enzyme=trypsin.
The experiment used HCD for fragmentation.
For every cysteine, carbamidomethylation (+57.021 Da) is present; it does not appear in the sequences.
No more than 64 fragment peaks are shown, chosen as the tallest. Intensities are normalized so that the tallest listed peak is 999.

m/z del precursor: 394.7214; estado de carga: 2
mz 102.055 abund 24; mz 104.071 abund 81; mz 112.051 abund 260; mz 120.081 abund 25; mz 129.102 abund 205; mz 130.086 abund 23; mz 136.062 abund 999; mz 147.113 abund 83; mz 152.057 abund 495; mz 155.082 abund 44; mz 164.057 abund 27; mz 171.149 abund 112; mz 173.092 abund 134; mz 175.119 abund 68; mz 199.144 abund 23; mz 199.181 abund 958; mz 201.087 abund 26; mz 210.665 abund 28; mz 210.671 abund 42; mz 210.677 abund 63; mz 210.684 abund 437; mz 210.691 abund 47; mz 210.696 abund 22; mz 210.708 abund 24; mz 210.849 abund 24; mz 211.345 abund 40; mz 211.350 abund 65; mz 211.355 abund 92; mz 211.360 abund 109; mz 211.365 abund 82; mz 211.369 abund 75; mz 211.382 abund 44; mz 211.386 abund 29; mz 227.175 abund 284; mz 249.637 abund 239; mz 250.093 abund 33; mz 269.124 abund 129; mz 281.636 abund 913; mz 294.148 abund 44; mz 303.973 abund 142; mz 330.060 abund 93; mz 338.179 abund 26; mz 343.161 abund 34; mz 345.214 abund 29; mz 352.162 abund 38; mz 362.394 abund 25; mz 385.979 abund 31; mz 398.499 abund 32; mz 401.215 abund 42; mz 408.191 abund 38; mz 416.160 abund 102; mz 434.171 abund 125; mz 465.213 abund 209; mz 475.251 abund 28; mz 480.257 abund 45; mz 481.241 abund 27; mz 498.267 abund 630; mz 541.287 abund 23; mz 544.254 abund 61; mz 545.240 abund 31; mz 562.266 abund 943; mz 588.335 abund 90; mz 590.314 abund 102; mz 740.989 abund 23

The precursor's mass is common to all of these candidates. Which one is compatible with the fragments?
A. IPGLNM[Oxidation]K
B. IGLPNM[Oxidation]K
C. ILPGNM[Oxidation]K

C, namely ILPGNM[Oxidation]K. Matched b and y fragment ions: 4 for A, 4 for B and 8 for C.

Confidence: high, 99%
Peak labels:
147.113  y1
294.148  y2
408.191  y3
465.213  y4
562.266  y5
281.636  y5++
338.179  y6++
227.175  b2
129.102  y1-H2O
130.086  y1-NH3
401.215  y4-CH4SO
498.267  y5-CH4SO
545.240  y5-NH3
249.637  y5-CH4SO++
199.181  a2
269.124  internal-PGN
416.160  internal-PGNM[Oxidation]